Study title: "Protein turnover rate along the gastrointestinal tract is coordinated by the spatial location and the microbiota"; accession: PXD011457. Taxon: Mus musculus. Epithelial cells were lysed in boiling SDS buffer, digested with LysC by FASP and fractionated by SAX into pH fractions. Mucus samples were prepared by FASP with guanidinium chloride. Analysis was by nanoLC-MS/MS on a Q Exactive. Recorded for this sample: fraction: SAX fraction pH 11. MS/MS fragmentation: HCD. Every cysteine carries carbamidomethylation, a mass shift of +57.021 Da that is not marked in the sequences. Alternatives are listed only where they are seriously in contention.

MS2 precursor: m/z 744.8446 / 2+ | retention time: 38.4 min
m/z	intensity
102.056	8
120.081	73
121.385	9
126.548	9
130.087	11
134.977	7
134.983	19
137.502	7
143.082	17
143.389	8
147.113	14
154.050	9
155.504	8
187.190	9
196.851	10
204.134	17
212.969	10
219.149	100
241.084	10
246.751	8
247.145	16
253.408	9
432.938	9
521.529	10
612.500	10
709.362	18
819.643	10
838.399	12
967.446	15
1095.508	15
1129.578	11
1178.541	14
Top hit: FVM[+15.9949]QEEFSRDGK (99%)
Modifications: oxidation on M3
Formula: C64H97N17O22S
Precursor error: +2.1 ppm
Cleavages seen: 7 of 11
Precursor neutral mass: 1487.675 Da
Order taken from the database: F1-V2, F7-D10
Peaks accounted for: 147.11 is y1; 204.13 is y2; 709.36 is y6; 838.40 is y7; 967.45 is y8; 1095.51 is y9; 247.15 is b2; 130.09 is y1-17; 1178.54 is y10-64; 219.15 is a2; 102.06 is E immonium; 120.08 is F immonium